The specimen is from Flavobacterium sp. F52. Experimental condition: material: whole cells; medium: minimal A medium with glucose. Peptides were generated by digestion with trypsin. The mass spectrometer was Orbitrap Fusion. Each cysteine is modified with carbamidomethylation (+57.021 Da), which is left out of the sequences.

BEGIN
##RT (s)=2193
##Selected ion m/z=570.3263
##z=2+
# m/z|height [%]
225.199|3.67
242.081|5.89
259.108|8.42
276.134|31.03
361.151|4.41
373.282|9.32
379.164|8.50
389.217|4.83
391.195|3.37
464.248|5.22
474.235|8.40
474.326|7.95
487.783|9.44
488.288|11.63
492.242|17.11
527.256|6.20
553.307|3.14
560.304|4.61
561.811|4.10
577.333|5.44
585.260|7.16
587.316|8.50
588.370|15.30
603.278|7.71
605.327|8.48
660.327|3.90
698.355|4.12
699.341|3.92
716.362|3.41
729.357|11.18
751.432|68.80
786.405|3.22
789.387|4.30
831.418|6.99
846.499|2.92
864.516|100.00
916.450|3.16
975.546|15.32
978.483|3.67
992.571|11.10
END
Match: FQIYNTLIK
Certainty: confident
Chemical formula: C55H86N12O14
Precursor error: -0.5 ppm
Backbone bonds with an ion: 6 of 8
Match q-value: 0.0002
Neutral mass: 1138.638 Da
Fragment annotation:
- y3+, 373.282
- y4+, 474.326
- y5+, 588.370
- y6+, 751.432
- y7+, 864.516
- y8+, 992.571
- b2+, 276.134
- b3+, 389.217
- y7-H2O+, 846.499
- y8-H2O++, 487.783
- b2-NH3+, 259.108
- p-NH3++, 561.811
- internal IYN, 391.195
- internal IYNT, 492.242
- y8-H2O++ isotope, 488.288